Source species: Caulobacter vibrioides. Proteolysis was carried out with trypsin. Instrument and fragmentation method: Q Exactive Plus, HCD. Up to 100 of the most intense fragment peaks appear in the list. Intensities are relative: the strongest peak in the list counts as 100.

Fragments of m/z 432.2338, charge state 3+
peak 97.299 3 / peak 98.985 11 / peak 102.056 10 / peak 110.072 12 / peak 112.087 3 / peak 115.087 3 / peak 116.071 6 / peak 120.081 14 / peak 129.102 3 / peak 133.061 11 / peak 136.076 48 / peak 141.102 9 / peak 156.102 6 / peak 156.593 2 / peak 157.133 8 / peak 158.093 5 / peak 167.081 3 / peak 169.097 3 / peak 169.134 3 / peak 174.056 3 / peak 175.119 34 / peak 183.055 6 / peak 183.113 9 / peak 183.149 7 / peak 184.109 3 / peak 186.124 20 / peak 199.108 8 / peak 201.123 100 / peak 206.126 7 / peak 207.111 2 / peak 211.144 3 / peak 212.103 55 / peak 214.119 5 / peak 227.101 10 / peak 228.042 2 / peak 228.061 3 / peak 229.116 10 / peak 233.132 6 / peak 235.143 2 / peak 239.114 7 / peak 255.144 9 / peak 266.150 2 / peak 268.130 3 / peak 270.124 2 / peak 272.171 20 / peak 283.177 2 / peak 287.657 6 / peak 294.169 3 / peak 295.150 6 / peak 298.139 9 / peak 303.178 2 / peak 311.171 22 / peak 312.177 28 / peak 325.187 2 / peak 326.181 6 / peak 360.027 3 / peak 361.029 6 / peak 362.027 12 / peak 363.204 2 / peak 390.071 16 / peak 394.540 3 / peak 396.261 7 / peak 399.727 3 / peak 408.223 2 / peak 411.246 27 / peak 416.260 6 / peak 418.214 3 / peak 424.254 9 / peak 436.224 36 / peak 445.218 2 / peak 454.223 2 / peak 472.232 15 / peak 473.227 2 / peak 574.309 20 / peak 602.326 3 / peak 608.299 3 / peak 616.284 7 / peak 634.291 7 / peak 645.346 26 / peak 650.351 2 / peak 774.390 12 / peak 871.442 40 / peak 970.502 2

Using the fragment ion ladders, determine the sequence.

Precursor at m/z 432.2338 and 3+, hence neutral mass 1293.680 Da.

The y series is read from the C-terminus and starts from water plus a proton (19.018):
y1 175.119: +156.101 = R
y2 312.177: +137.058 = H
y3 411.246: +99.069 = V
y4 574.309: +163.063 = Y
y5 645.346: +71.037 = A
y6 774.390: +129.044 = E
y7 871.442: +97.052 = P
y8 970.502: +99.060 = V
From the final y ion to the full peptide (MH+): 324.18 = a gap, left open

Stepping through the b ions from the N-terminus, beginning from a proton (1.007):
b2 211.144: +210.137 = a gap that fits L/I + P (order open)
b3 325.187: +114.043 = N
b4 424.254: +99.067 = V
b6 650.351: +226.097 = a gap that fits E + P (order open)

Together the steps give [210.137 Da]NVPEAYVHR, with each open stretch written as its mass.

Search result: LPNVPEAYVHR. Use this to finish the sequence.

The gap of 210.137 is LP, calculated 210.137.
Whole peptide: calculated 1293.683 Da, measured 1293.680.

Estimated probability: 0.99
What each peak is:
mz,ion
102.056,imm(E)
110.072,imm(H)
112.087,imm(R-NH3)
136.076,imm(Y)
156.593,y2(2+)
158.093,y1-NH3
175.119,y1
183.149,a2
206.126,y3(2+)
211.144,b2
287.657,y4(2+)
294.169,y2-H2O
295.150,y2-NH3
298.139,int PEA
311.171,int PNV
312.177,y2
325.187,b3
394.540,y10(3+)
396.261,a4
408.223,int PNVP
411.246,y3
424.254,b4
436.224,y7(2+)
574.309,y4
608.299,int PNVPEA
645.346,y5
650.351,b6
774.390,y6
871.442,y7
970.502,y8